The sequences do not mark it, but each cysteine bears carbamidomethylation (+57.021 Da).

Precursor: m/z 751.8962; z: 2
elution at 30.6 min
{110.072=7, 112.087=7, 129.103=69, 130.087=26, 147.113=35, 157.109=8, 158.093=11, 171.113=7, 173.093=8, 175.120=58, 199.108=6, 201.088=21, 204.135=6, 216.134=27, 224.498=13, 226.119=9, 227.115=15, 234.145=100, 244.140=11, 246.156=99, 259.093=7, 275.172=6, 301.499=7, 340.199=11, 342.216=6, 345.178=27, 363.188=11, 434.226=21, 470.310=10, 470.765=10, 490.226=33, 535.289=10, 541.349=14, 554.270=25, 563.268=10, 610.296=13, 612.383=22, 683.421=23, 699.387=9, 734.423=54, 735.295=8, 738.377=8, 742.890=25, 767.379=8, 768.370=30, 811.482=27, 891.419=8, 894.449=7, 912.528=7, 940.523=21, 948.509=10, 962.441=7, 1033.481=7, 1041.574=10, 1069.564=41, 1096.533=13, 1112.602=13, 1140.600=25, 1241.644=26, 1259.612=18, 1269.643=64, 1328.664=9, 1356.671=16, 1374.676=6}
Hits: {"SRLLAAAQEEAESK": "99%"}
PTMs: none
Chemical formula: C62H107N19O24
Monoisotopic mass: 1501.7736 Da
Explained intensity: 61%
Backbone bonds with an ion: 11 of 13
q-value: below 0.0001
Protein match: Peptide chain release factor 1 (prfA, A0ABY6ICG0)
Protein's organism: Streptomyces peucetius
Precursor neutral mass: 1501.778 Da
Fragment matches:
- 112.087: imm R-NH3
- 129.103: y1-H2O
- 130.087: y1-NH3
- 147.113: y1
- 173.093: internal EA-CO
- 201.088: internal EA
- 216.134: y2-H2O
- 227.115: b2-NH3
- 234.145: y2
- 244.140: b2
- 259.093: internal EE
- 340.199: b3-NH3
- 342.216: b7^2+
- 345.178: y3-H2O
- 363.188: y3
- 434.226: y4
- 470.310: b4
- 470.765: b9^2+
- 535.289: b10^2+
- 541.349: b5
- 563.268: y5
- 612.383: b6
- 683.421: b7
- 742.890: p-H2O^2+
- 811.482: b8
- 912.528: a9
- 940.523: b9
- 962.441: y9
- 1033.481: y10
- 1041.574: a10
- 1069.564: b10
- 1112.602: a11
- 1140.600: b11
- 1241.644: y12-H2O
- 1269.643: b12
- 1356.671: b13

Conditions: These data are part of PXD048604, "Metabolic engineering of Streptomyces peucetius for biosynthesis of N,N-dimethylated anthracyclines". The sample was taken from Streptomyces peucetius subsp. caesius. Digest: trypsin. Run on Q Exactive HF, fragmented with HCD.